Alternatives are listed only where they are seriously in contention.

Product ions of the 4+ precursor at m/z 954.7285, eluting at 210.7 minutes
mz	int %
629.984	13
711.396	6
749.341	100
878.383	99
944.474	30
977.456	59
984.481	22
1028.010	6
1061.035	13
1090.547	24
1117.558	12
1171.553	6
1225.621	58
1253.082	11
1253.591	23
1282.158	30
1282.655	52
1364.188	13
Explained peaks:
749.341: y9
878.383: y10 +E
977.456: y11 +V
1090.547: y12 +L
1253.591: y13 +Y
984.481: y28 3+
711.396: b8
1061.035: b21 2+
1117.558: b22 2+ +L
1225.621: b24 2+ +SE
1282.158: b25 2+ +L
1282.655: b25 2+ isotope
Putative IDs:
1) GALDIAGLPGKLADC[Carbamidomethyl]QEKDPALSELYLVEGDSAGGSAK	probable
Mods: carbamidomethylation on C15 | Molecular formula: C164H267N43O59S | Calculated mass: 3814.8935 Da | Share of listed intensity explained: 86% | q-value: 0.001 | Order not fixed by the main ion series: G1-L8, P9-G10, K11-A21, S23-E24, G30-K38

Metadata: Source organism: Pseudomonas putida KT2440. Sample details: strain: PaW85 (KT2440 isogenic); material: whole cells; genotype: wild type; medium: M9 glucose + casamino acids; time: mid-log phase. Proteins were proteolysed with trypsin. Recorded on LTQ Orbitrap XL.